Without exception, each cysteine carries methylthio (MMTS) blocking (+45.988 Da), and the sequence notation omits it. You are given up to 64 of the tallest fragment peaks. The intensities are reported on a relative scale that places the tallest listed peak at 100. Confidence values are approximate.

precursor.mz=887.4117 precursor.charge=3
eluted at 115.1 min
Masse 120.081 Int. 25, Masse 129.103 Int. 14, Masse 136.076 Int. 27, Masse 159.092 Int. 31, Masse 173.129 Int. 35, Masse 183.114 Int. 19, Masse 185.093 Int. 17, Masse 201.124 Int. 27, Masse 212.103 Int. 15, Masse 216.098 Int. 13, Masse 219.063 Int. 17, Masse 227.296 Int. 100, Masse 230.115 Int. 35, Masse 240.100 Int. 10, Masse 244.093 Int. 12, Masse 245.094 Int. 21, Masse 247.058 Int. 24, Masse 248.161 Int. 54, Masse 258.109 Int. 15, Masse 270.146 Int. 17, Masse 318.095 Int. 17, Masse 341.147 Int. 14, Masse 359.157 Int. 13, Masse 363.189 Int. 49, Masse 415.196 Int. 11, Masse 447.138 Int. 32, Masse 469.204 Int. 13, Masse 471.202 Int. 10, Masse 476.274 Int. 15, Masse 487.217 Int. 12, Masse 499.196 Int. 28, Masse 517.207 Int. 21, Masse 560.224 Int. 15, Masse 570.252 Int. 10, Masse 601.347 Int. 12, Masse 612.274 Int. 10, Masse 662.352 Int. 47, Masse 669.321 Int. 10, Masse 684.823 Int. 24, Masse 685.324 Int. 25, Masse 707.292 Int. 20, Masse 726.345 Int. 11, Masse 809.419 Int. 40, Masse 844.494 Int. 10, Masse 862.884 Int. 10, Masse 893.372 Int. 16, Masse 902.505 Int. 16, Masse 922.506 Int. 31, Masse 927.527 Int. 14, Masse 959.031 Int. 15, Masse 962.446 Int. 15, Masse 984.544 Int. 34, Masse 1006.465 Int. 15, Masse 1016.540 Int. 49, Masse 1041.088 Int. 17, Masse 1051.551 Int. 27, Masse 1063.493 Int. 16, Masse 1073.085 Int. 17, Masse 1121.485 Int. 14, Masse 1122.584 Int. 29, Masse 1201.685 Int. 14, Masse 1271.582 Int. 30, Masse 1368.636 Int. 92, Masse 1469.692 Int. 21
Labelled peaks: 120.081 immonium F, 129.103 y1-H2O, 159.092 immonium W, 173.129 a2, 183.114 b2-H2O, 201.124 b2, 212.103 internal TQ-H2O, 219.063 internal PC-CO, 230.115 internal TQ, 240.100 internal QE-H2O, 247.058 internal PC, 248.161 y2, 258.109 internal QE, 270.146 b3-H2O, 318.095 internal PCA, 341.147 internal TQE-H2O, 359.157 internal TQE, 363.189 y3, 415.196 internal WID, 447.138 internal PCAE, 476.274 y4, 487.217 internal TQEQ, 560.224 internal PCAEL, 662.352 y5, 684.823 y11^2, 685.324 y11^2+i, 707.292 internal PCAELF, 726.345 y12-H2O^2, 809.419 y6, 922.506 y7, 962.446 b9, 1051.551 y8, 1063.493 b10, 1122.584 y9, 1271.582 y10, 1368.636 y11, 1469.692 y12
Likeliest peptide: LSSSTTQEQTQTPCAELFWIDTK
Estimated confidence: 0.99
Other possibilities: n/a
Modifications: only the fixed ones
Calculated monoisotopic mass: 2659.2146 Da
Bonds covered: 14 of 22
Neutral mass: 2659.213 Da

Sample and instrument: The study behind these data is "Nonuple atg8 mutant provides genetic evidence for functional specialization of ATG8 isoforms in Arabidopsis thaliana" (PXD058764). The material is from Arabidopsis thaliana. Experimental condition: strain: Col-0; material: seedlings, 7-day-old; extract: streptavidin pull-down of biotinylated proteins, on-bead trypsin digest. Enzyme: trypsin. The mass spectrometer used was Orbitrap Exploris 480, with HCD as the fragmentation method.